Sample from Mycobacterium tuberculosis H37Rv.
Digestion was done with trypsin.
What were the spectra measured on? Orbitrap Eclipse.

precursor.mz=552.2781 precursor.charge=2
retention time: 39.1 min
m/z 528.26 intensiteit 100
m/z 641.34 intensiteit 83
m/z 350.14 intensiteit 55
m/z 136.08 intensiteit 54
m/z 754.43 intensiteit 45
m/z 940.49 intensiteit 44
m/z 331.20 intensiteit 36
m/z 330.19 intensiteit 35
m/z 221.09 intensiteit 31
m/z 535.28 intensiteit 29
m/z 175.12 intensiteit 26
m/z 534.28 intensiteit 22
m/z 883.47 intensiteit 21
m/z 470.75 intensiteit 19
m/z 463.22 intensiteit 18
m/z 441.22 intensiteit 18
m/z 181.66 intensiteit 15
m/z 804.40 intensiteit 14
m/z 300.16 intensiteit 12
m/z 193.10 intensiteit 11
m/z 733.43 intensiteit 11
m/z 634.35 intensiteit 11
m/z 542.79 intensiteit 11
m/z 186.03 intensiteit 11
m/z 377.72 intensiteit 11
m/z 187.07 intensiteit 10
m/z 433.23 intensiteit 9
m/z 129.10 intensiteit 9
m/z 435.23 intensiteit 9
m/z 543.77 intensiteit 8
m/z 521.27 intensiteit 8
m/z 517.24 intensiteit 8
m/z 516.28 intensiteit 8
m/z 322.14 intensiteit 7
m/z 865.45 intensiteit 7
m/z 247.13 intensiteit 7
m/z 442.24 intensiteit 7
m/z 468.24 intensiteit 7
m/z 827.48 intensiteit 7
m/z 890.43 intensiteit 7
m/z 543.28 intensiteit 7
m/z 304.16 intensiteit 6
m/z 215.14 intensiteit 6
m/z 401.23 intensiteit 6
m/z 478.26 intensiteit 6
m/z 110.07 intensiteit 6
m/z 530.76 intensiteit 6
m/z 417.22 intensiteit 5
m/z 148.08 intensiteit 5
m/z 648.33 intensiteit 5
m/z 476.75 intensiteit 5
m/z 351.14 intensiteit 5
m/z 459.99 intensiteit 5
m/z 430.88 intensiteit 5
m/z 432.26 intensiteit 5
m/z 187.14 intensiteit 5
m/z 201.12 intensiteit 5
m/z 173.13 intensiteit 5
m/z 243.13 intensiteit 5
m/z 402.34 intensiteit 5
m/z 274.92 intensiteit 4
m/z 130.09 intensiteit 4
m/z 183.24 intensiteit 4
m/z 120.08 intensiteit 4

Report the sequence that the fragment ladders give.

For precursor m/z 552.2781 and charge 2+: neutral mass 1102.542 Da.

Start at 19.018 (water plus a proton) and follow the y series from the C-terminus:
y1 175.12: +156.10 = R
y2 304.16: +129.04 = E
y3 441.22: +137.06 = H
y4 528.26: +87.04 = S
y5 641.34: +113.08 = L/I
y6 754.43: +113.09 = L/I
y7 883.47: +129.04 = E
y8 940.49: +57.02 = G
Spacing between the final y ion and MH+: 163.06 = Y

b series, N-terminal residue first, counted from a proton (1.007):
b2 221.09: +220.08 = a gap that could be G + Y
b3 350.14: +129.05 = E
b4 463.22: +113.08 = L/I

The peptide in the match is YGELISHER, at 1102.541 Da by calculation. These steps cannot tell L from I.

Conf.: 99%
Marked peaks: Imm-H = 110.07; Imm-Y = 136.08; int(IS-CO) = 173.13; y1 = 175.12; int(GE) = 187.07; a2 = 193.10; int(IS) = 201.12; int(EL-CO) = 215.14; b2 = 221.09; int(EL) = 243.13; int(GEL) = 300.16; y2 = 304.16; a3 = 322.14; b3 = 350.14; y6++ = 377.72; y7-H2O++ = 433.23; a4 = 435.23; y3 = 441.22; y7++ = 442.24; b4 = 463.22; y8++ = 470.75; y4 = 528.26; precursor-NH3++ = 543.77; y5 = 641.34; y6 = 754.43; y7-H2O = 865.45; y7 = 883.47; y8 = 940.49